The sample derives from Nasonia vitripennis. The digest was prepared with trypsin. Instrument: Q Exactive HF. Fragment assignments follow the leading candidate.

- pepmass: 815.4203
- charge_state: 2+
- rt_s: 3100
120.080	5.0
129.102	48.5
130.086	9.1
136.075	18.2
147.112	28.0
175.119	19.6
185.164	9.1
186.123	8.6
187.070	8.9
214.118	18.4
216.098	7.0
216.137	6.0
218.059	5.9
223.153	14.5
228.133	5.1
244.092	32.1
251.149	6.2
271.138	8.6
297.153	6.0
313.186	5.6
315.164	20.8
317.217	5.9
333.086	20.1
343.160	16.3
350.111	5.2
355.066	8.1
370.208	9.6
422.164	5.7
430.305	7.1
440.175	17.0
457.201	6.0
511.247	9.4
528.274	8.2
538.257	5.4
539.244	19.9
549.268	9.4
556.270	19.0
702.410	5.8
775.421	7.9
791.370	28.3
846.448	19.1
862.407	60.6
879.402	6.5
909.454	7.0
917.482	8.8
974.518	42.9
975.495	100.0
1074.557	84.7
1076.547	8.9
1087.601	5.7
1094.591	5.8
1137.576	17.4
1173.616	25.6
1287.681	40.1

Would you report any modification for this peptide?
Yes, it has carbamidomethylation on C12.

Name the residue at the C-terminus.
Lysine, written K.

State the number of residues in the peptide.
15 residues long.

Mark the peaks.
y1 147.112
y4 549.268
y6 791.370
y7 862.407
y8 975.495
y9 1074.557
y10 1173.616
b2 187.070
b3 244.092
b4 343.160
b5 457.201
b6 556.270
y1-H2O 129.102
y1-NH3 130.086
b5-NH3 440.175
b6-H2O 538.257
b6-NH3 539.244
a3 216.098
a4 315.164
a6 528.274
int VN-CO 186.123
int VN 214.118
int GVN 271.138
int VNV 313.186
int GVNV 370.208

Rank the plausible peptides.
- GEGVNVVIANQC(cam)EIK (firm)

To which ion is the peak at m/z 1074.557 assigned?
Ion y9 is the peak at m/z 1074.557: the last 9 residues (VIANQCEIK), charge 1+.

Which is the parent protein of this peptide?
Uncharacterized protein (A0A7M7H4F7), residues 1599 to 1613; the same sequence is also encoded elsewhere (other genes: 1).